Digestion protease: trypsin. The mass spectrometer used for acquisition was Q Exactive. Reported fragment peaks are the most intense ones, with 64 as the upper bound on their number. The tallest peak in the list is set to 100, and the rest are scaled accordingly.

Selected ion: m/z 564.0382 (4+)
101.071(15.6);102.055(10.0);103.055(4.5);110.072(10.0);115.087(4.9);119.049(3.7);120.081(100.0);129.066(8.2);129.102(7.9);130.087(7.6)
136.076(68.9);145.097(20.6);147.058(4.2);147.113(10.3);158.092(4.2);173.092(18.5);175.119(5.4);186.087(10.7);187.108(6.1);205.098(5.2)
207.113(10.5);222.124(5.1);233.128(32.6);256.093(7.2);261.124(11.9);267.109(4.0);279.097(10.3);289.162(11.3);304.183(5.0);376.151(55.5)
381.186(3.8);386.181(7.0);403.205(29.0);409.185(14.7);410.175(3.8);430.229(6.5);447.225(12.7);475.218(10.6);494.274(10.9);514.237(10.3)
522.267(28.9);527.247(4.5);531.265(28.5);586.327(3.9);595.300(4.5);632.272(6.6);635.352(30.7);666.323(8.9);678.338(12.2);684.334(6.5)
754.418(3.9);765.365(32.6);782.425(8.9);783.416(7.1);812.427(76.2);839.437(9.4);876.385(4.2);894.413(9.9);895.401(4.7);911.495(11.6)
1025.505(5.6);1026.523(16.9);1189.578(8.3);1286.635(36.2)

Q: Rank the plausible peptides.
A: AAEHILFGQPYDVPERPADK (confidence 0.99)

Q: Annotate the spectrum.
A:
147.11  y1
430.23  y4
586.33  y5
812.43  y7
911.50  y8
1026.52  y9
1189.58  y10
595.30  y10^2
1286.64  y11
409.19  b4
205.10  b4^2
522.27  b5
635.35  b6
782.43  b7
839.44  b8
129.10  y1-H2O
130.09  y1-NH3
115.09  a2
381.19  a4
494.27  a5
158.09  int(GQ-CO)
186.09  int(GQ)
233.13  int(PY-CO)
261.12  int(PY)
267.11  int(EH)
279.10  int(YD)
376.15  int(PYD)
475.22  int(PYDV)
666.32  int(PERPAD)
101.07  imm(Q)
102.06  imm(E)
110.07  imm(H)
120.08  imm(F)
136.08  imm(Y)

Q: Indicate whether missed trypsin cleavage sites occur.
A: No site was missed.